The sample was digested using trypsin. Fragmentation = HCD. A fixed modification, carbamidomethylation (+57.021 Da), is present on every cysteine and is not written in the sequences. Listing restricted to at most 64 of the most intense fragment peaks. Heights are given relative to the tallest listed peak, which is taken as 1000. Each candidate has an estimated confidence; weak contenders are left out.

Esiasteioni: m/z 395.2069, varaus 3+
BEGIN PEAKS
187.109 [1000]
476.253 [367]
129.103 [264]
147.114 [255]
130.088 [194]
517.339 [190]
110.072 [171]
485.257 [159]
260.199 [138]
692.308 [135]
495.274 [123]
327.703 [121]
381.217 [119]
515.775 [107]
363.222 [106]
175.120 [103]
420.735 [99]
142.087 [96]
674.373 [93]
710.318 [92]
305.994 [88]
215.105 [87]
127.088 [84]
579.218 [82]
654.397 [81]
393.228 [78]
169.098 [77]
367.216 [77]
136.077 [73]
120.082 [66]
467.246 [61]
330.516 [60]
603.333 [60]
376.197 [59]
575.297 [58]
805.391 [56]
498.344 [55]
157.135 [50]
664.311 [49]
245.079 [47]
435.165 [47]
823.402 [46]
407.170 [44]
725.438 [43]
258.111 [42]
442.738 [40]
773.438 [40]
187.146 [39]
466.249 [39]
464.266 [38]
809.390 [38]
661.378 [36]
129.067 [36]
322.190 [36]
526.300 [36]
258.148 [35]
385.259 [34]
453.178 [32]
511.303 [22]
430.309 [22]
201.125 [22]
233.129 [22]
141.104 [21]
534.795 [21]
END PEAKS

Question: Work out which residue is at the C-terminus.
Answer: Lysine, i.e. K.

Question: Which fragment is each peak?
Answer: 147.114 y1 +K, 260.199 y2 +L, 187.146 y3++ +L, 430.309 y4 +G, 517.339 y5 +S, 654.397 y6 +H, 327.703 y6++, 725.438 y7 +A, 363.222 y7++, 420.735 y8++ +D, 485.257 y9++ +E, 534.795 y10++ +V, 215.105 b2 +DV, 129.103 y1-H2O, 130.088 y1-NH3, 476.253 y9-H2O++, 187.109 a2, 245.079 ED internal, 258.148 SGL internal, 453.178 EDAH internal, 110.072 imm(H)

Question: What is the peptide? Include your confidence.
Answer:
  DVEDAHSGLLK, 0.99

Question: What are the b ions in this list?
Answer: b2.

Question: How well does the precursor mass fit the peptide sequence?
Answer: Calculation gives m/z 395.2033, hence an error of +9.1 ppm.

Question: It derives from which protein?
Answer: N-acetylglucosamine-1-phosphotransferase subunits alpha/beta (GNPTAB, Q3T906), residues 190 to 200.

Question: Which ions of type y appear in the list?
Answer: y1, y2, y3, y4, y5, y6, y7, y8, y9 and y10.